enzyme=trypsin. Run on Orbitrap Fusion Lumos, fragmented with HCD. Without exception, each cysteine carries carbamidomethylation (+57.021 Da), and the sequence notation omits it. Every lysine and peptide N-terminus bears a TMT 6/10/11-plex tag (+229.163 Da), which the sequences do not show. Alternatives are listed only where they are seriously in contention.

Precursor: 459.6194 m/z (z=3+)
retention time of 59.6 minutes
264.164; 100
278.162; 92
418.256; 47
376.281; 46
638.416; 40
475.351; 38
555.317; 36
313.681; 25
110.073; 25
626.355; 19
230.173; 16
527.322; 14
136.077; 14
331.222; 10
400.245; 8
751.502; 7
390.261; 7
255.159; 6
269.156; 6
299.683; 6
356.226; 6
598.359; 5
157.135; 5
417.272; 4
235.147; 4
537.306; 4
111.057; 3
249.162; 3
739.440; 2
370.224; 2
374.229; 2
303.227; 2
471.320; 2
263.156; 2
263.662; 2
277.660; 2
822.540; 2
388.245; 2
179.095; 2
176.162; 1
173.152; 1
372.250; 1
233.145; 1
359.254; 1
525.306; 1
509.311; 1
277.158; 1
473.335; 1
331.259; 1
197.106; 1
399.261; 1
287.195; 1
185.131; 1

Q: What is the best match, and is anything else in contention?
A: TSHAIYVK - firm, 99%

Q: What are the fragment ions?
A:
* 278.16 = b3++
* 418.26 = b2
* 376.28 = y1
* 638.42 = y3
* 475.35 = y2
* 555.32 = b3
* 313.68 = b4++
* 110.07 = H immonium
* 626.36 = b4
* 230.17 = whole tag
* 527.32 = a3
* 136.08 = Y immonium
* 331.22 = b1
* 400.25 = b2-H2O
* 751.50 = y4
* 390.26 = a2
* 269.16 = b3-H2O++
* 598.36 = a4
* 157.14 = internal AI-CO
* 537.31 = b3-H2O
* 249.16 = internal IY-CO
* 739.44 = b5
* 370.22 = b5++
* 303.23 = a1
* 822.54 = y5
* 359.25 = y1-NH3
* 277.16 = internal IY
* 185.13 = internal AI

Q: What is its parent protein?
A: Isoleucine--tRNA ligase (ileS, B8FT35), residues 205 to 212.